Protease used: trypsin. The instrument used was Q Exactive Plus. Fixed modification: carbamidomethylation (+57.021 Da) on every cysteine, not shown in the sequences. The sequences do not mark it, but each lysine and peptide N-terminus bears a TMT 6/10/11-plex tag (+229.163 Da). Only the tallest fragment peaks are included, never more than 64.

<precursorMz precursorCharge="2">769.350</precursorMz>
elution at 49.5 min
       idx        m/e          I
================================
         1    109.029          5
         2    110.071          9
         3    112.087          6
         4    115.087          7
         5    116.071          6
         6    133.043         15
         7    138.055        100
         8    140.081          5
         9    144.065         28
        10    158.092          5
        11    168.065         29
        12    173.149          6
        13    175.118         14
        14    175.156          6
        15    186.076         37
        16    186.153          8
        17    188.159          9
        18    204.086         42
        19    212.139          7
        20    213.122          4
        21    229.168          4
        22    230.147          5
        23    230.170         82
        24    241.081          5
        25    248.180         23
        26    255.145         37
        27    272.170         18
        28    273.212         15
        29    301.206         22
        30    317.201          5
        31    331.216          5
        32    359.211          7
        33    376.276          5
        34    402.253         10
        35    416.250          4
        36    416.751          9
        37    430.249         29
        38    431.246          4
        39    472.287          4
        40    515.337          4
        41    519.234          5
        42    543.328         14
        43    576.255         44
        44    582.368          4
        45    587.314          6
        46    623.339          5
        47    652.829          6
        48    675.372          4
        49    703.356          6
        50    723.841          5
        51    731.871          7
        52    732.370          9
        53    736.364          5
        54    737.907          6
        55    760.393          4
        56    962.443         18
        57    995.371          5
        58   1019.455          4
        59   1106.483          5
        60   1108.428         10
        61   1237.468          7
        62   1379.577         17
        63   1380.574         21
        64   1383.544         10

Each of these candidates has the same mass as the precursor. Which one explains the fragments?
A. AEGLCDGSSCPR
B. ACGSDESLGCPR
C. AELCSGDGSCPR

It is C, AELCSGDGSCPR. Match counts for b and y ions: 8 for A, 4 for B and 12 for C.

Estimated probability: 99%
Marked peaks:
imm R-NH3 112.087
imm C(cam) 133.043
y1-NH3 158.092
y1 175.118
whole tag 230.170
y2-NH3 255.145
y2 272.170
a1 273.212
b1 301.206
a2 402.253
b2 430.249
a3 515.337
y4 519.234
b3 543.328
y5 576.255
a4 675.372
b4 703.356
b7 962.443
y9 995.371
b8 1019.455
b9 1106.483